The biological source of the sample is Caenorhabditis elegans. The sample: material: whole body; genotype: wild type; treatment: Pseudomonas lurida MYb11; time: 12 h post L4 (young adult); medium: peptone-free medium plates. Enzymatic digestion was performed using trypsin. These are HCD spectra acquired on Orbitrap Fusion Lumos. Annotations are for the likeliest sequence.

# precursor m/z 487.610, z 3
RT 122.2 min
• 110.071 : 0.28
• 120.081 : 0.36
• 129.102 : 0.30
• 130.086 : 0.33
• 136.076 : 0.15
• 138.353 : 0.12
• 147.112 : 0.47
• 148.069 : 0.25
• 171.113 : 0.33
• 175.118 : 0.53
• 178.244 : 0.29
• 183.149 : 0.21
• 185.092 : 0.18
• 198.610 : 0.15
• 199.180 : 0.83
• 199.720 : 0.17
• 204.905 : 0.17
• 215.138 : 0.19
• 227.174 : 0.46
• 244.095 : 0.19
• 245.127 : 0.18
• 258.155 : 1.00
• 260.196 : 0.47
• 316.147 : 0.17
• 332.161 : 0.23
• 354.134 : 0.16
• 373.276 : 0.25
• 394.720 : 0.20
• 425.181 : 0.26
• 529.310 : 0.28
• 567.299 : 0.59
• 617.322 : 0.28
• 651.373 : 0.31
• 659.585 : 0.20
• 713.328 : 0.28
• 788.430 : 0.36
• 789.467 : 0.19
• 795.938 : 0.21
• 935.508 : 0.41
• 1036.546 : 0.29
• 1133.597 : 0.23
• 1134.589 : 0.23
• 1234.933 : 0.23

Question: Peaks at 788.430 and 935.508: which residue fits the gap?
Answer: The gap is 147.078, which matches phenylalanine (F), residue mass 147.068.

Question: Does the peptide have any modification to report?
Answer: The answer is no.

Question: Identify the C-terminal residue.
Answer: Lysine, written K.

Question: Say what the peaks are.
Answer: 147.112 [y1], 260.196 [y2], 373.276 [y3], 651.373 [y5], 788.430 [y6], 394.720 [y6^2], 935.508 [y7], 1036.546 [y8], 1133.597 [y9], 567.299 [y9^2], 227.174 [b2], 129.102 [y1-H2O], 130.086 [y1-NH3], 199.180 [a2], 215.138 [LT internal], 110.071 [imm H], 120.081 [imm F], 136.076 [imm Y]

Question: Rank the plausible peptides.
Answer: {"LLTPTFHYDILK": "almost certain"}

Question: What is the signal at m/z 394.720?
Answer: m/z 394.720 represents y6^2, namely the last 6 residues (HYDILK), charge 2+.

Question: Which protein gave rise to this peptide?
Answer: Cytochrome P450 4V2 (cyp-42a1, Q9U1R5), residues 134 to 145 (not unique: other genes encoding it, 3).

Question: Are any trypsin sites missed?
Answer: Zero.

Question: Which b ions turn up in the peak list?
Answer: b2.